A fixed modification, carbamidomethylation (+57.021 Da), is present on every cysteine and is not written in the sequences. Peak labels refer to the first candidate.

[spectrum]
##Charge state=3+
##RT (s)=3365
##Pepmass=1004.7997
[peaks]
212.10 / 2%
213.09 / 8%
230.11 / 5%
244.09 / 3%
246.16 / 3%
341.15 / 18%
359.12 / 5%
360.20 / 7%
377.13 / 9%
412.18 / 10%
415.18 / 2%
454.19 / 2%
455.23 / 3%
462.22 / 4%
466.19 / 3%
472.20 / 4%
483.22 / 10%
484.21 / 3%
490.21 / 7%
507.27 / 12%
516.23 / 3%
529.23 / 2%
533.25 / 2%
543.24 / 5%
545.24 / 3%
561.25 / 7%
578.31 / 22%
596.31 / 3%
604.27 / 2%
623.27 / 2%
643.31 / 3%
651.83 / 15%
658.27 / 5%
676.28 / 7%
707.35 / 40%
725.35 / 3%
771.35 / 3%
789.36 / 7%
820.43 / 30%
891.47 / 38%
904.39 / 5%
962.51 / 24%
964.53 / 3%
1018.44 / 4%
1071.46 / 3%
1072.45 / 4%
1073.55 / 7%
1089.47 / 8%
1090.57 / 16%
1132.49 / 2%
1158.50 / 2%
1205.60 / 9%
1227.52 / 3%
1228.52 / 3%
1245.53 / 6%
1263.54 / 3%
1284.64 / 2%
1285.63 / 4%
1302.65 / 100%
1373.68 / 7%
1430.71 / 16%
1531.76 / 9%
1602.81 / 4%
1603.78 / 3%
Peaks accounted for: y2 at 246.16 | y3 at 360.20 | y4 at 507.27 | y5 at 578.31 | y6 at 707.35 | y7 at 820.43 | y8 at 891.47 | y9 at 962.51 | y10 at 1090.57 | y11 at 1205.60 | y12 at 1302.65 | y12++ at 651.83 | y13 at 1373.68 | y14 at 1430.71 | y15 at 1531.76 | b4 at 377.13 | b5 at 490.21 | b6 at 561.25 | b7 at 676.28 | b8 at 789.36 | b9 at 904.39 | b10 at 1018.44 | b11 at 1089.47 | b13 at 1263.54 | y10-NH3 at 1073.55 | y12-H2O at 1284.64 | y12-NH3 at 1285.63 | y12-NH3++ at 643.31 | b3-H2O at 244.09 | b4-H2O at 359.12 | b5-H2O at 472.20 | b6-H2O at 543.24 | b7-H2O at 658.27 | b8-H2O at 771.35 | b11-H2O at 1071.46 | b11-NH3 at 1072.45 | b12-H2O at 1158.50 | b13-H2O at 1245.53 | a5 at 462.22 | int(ATG-H2O) at 212.10 | int(PD) at 213.09 | int(ATG) at 230.11 | int(PDQ) at 341.15 | int(APDQ) at 412.18 | int(DLAD) at 415.18 | int(PDQAA) at 483.22 | int(PDQAAI) at 596.31
Match: SSSDLADLDNASSFATGAPDQAAIEAFNAR [high, 99%]
PTMs: none; Calculated mass: 3011.3745 Da; Explained intensity: 92%; Bonds covered: 23 of 29; From protein: Ribosomal protein L5 C-terminal domain-containing protein (FUG_LOCUS421445, A0A2H3HU00); Neutral mass: 3011.377 Da; Order not shown by the fragments: S1-D4, F14-A15, A29-R30

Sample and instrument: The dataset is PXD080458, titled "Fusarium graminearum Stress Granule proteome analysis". Sample from Fusarium graminearum. enzyme=trypsin. Instrument of acquisition: Q Exactive.